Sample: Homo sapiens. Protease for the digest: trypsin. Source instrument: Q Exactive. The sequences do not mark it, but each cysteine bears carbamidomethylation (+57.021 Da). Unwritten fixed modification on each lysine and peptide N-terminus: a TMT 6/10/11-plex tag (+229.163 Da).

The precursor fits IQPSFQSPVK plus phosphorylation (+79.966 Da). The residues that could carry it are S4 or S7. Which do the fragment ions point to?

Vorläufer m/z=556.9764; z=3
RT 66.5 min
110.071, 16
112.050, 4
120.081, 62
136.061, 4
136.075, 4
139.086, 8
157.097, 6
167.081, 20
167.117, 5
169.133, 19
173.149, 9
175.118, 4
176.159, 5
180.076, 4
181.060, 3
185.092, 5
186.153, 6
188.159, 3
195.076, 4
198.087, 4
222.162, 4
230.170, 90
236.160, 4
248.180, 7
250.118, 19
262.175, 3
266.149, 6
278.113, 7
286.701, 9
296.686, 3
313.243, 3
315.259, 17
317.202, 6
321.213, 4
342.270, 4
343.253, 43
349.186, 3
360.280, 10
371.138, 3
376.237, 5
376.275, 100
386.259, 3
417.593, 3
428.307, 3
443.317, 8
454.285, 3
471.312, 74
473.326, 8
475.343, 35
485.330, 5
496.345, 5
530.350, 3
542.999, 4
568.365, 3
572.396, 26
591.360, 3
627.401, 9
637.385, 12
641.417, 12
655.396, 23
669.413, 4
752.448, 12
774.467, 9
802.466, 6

A fit to b4 at 655.396 and b5 at 802.466 is obtained with S7 and not with S4. The site turns out to be S7: IQPSFQS[Phospho]PVK.

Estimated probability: 0.99
Annotated peaks:
immonium F: 120.081
internal-PS-CO: 157.097
internal-PS-H2O: 167.081
internal-PS: 185.092
cleaved tag: 230.170
y3^2: 286.701
a1: 315.259
y4-H3PO4^2: 321.213
b1: 343.253
y1: 376.275
a2: 443.317
b2-NH3: 454.285
b2: 471.312
y2: 475.343
b3: 568.365
y3: 572.396
a4: 627.401
b4-H2O: 637.385
y4-H3PO4: 641.417
b4: 655.396
a5: 774.467
b5: 802.466